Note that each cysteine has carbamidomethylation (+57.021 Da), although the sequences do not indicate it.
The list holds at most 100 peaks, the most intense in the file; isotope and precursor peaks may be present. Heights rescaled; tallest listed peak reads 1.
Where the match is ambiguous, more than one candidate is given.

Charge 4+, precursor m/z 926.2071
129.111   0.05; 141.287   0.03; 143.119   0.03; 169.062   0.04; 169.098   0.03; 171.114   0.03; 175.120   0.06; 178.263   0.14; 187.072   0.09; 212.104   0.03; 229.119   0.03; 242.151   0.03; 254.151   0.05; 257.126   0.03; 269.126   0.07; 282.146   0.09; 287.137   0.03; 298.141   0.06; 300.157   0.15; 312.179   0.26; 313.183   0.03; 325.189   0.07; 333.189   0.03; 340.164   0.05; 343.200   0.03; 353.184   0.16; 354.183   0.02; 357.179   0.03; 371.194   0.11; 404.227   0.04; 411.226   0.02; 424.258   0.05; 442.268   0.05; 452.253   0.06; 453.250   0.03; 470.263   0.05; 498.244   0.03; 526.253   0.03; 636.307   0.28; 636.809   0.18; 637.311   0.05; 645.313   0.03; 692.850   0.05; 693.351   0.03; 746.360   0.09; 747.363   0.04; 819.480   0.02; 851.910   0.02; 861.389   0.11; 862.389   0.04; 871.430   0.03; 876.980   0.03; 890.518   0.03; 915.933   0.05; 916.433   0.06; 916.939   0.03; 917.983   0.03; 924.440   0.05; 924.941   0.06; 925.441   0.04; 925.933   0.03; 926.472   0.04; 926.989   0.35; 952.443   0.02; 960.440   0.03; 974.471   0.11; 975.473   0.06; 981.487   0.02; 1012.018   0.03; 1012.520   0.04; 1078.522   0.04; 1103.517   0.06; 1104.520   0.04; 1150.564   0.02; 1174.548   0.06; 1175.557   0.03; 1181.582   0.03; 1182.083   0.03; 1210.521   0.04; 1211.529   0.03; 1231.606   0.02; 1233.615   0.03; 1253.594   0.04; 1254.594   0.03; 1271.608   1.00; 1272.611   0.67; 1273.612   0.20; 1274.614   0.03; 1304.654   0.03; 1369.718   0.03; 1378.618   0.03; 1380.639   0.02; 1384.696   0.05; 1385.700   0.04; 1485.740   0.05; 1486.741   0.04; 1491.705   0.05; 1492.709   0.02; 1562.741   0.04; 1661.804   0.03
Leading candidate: EGLAVEEGDDLIVHSDPALAGQTLPAEIDTFADHR (99%)
Theoretical neutral mass: 3700.7857 Da
Mass error: +3.7 ppm
Explained intensity: 75%
Backbone bonds with an ion: 20 of 34
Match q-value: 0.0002
Protein: 3-phosphoshikimate 1-carboxyvinyltransferase (aroA, Q2KBU1)
Residues: 341-375
Precursor neutral mass: 3700.799 Da
Residues the ladder does not order: E1-G2, E6-V13, H14-D16, P17-A18, A20-Q22, A32-D33
Annotation: 1271.608 [y(11)], 1272.611 [y(11) M+1], 636.307 [y(11)^2+], 312.179 [y(2)], 1273.612 [y(11) M+2], 636.809 [y(11)^2+ M+1], 353.184 [b(4)-H2O], 300.157 [b(3)], 371.194 [b(4)], 861.389 [y(7)], 974.471 [y(8)], 282.146 [b(3)-H2O], 187.072 [b(2)], 746.360 [y(6)], 269.126 [int GQT-H2O], 298.141 [int PAE], 1103.517 [y(9)], 924.941 [b(18)^2+ M+1], 1174.548 [y(10)], 175.120 [y(1)], 452.253 [b(5)-H2O], 975.473 [y(8) M+1], 442.268 [a(5)], 637.311 [y(11)^2+ M+2], 1485.740 [y(13)], 1384.696 [y(12)], 470.263 [b(5)], 924.440 [b(18)^2+], 692.850 [y(12)^2+], 1385.700 [y(12) M+1], 925.441 [b(18)^2+ M+2], 1253.594 [y(11)-H2O], 862.389 [y(7) M+1], 1104.520 [y(9) M+1], 1012.520 [y(19)^2+ M+1], 169.062 [b(2)-H2O], 1486.741 [y(13) M+1], 747.363 [y(6) M+1], 1274.614 [y(11) M+3], 1181.582 [y(22)^2+], 1175.557 [y(10) M+1], 313.183 [y(2) M+1], 1254.594 [y(11)-H2O M+1], 343.200 [a(4)], 693.351 [y(12)^2+ M+1], 645.313 [y(5)], 257.126 [int AGQ], 1012.018 [y(19)^2+], 287.137 [int GQT], 143.119 [int GL-CO], 229.119 [int VE], 171.114 [int GL], 169.098 [int PA], 526.253 [int PAEID], 871.430 [y(16)^2+], 242.151 [int GLA], 1182.083 [y(22)^2+ M+1], 498.244 [y(4)], 1150.564 [b(23)-H2O^2+], 411.226 [int LPAE]

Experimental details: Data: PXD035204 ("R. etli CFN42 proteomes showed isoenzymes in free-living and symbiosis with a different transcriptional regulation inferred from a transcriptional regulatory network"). Species: Rhizobium etli CFN 42. For digestion, trypsin was used. MS2 spectra: HCD, acquired on LTQ.